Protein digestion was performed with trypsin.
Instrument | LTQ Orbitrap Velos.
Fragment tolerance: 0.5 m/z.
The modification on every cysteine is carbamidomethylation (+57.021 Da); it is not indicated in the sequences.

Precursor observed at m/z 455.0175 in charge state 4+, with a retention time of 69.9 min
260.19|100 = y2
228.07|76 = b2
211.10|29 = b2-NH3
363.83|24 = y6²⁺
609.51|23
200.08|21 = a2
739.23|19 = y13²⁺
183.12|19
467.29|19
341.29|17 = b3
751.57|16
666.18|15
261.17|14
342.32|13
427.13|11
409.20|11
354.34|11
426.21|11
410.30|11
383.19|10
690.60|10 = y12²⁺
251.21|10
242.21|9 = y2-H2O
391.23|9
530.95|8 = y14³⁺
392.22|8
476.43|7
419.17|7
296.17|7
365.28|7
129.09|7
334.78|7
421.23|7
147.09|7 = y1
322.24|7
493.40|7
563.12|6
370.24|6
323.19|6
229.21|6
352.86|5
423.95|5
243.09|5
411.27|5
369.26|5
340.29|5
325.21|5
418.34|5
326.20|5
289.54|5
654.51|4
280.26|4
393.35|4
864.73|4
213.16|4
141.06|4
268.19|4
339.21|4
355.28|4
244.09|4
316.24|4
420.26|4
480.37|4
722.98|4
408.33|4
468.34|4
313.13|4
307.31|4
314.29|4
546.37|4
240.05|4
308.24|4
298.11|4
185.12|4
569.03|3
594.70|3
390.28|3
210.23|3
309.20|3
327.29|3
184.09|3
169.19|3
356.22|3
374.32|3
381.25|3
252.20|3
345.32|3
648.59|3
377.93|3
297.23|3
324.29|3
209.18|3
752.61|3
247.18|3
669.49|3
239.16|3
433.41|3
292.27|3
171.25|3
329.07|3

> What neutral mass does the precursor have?
By the relation M = (m/z − 1.00728) × 4, M is 1816.041 Da.

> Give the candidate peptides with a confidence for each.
{"LNLPPLKLSDLHTDLK": "very strong"}

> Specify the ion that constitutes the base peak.
The m/z 260.19 peak is y2, meaning the last 2 residues (LK), charge 1+.